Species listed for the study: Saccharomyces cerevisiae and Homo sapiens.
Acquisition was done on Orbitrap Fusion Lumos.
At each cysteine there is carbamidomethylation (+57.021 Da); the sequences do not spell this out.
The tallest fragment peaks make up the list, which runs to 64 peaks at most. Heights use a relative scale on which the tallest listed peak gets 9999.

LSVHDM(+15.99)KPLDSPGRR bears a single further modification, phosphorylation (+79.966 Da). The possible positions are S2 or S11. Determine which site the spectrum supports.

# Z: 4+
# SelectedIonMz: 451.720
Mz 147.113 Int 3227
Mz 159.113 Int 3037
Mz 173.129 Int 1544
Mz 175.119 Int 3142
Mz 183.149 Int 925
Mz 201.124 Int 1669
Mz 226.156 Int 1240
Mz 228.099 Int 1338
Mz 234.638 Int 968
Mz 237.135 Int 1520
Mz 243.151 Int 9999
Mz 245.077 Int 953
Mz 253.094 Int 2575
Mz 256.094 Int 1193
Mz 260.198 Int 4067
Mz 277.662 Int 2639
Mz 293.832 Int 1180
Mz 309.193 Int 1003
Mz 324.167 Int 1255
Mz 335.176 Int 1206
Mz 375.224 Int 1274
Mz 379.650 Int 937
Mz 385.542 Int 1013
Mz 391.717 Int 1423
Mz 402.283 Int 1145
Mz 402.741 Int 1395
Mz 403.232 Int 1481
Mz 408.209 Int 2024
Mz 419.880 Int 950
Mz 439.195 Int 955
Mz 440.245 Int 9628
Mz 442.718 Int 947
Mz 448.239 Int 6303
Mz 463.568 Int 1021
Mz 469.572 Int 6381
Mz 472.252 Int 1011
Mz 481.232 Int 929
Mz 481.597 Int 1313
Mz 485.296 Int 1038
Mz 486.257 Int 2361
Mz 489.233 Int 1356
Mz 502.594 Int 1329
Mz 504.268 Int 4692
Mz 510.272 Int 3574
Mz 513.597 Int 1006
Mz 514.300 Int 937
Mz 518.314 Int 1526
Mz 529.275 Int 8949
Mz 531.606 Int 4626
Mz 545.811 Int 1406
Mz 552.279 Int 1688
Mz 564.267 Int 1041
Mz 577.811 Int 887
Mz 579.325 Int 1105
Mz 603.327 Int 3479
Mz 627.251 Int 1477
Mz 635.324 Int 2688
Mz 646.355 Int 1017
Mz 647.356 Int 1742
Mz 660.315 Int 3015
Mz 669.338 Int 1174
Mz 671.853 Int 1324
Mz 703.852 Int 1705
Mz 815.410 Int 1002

The signal assigned to b(2) at 201.124, y(8)++ at 489.233 and b(5) at 552.279 is compatible with S11 and not with S2. site: S11 | peptide: LSVHDM(+15.99)KPLDS(+79.97)PGRR.

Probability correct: 0.99
Ion assignments:
* 243.151 = y(4)++
* 440.245 = y(8)-H3PO4++
* 510.272 = b(9)-H2O++
* 175.119 = y(1)
* 635.324 = y(11)-H3PO4++
* 277.662 = y(5)-H3PO4++
* 703.852 = y(12)-H3PO4++
* 552.279 = b(5)
* 201.124 = b(2)
* 173.129 = a(2)
* 391.717 = y(7)-H3PO4++
* 489.233 = y(8)++
* 324.167 = int SVH
* 335.176 = y(6)-H3PO4++
* 669.338 = y(6)-H3PO4
* 564.267 = y(14)+++
* 485.296 = y(4)
* 234.638 = y(4)-NH3++
* 439.195 = int SVHD
* 577.811 = y(10)-H3PO4++